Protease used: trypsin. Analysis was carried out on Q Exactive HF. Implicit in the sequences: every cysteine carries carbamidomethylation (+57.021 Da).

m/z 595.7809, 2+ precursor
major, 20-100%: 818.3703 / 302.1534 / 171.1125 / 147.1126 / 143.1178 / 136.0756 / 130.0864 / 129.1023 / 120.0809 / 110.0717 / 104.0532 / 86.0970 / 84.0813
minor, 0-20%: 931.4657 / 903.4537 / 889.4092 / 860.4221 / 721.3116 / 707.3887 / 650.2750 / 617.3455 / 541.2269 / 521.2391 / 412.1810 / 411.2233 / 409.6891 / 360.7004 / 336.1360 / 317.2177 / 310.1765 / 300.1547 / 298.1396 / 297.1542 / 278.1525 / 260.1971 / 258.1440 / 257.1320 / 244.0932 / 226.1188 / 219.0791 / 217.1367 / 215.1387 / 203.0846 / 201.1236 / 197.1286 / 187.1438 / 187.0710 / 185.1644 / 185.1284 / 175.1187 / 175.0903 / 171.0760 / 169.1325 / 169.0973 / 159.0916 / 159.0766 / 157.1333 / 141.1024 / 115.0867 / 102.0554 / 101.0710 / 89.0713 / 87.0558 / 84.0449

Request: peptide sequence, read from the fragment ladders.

The neutral mass is 1189.547 Da for the 2+ precursor at m/z 595.7809.

y ladder as read from the C-terminus, with water plus a proton (19.018) as the base:
y1 147.1126: +128.0948 = K
y2 278.1525: +131.0399 = M
y4 521.2391: +243.0866 = possibly D + Q, or E + N, or G + W (order not shown)
y5 650.2750: +129.0359 = E
y6 721.3116: +71.0366 = A
y7 818.3703: +97.0587 = P
y8 889.4092: +71.0389 = A
Last y ion to whole peptide (MH+): 301.15 = a gap of unknown composition

b ions: N-terminus first, starting mass one proton (1.007):
b2 171.1125: +170.1052 = possibly A + V, or G + L/I (order not shown)
b3 302.1534: +131.0409 = M

Combined: <170.1052>MAPAE<243.0866>MK. These steps give only the mass of each gap.

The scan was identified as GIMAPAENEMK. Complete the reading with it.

170.1052: GI, 170.106 by calculation
243.0866: NE, 243.086 by calculation
Total: 1189.547 Da calculated, 1189.547 Da from the precursor.

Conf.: high
Interpreted peaks: {"84.0449": "immonium E-H2O", "84.0813": "immonium K-NH3", "86.0970": "immonium L/I", "87.0558": "immonium N", "102.0554": "immonium E", "104.0532": "immonium M", "129.1023": "y1-H2O", "130.0864": "y1-NH3", "141.1024": "int(AP-CO)", "143.1178": "a2", "147.1126": "y1", "169.0973": "int(AP)", "171.1125": "b2", "175.0903": "int(MA-CO)", "203.0846": "int(MA)", "244.0932": "int(EN)", "278.1525": "y2", "298.1396": "int(PAE)", "302.1534": "b3", "409.6891": "y7++", "412.1810": "int(PAEN)", "521.2391": "y4", "541.2269": "int(PAENE)", "650.2750": "y5", "721.3116": "y6", "818.3703": "y7", "889.4092": "y8"}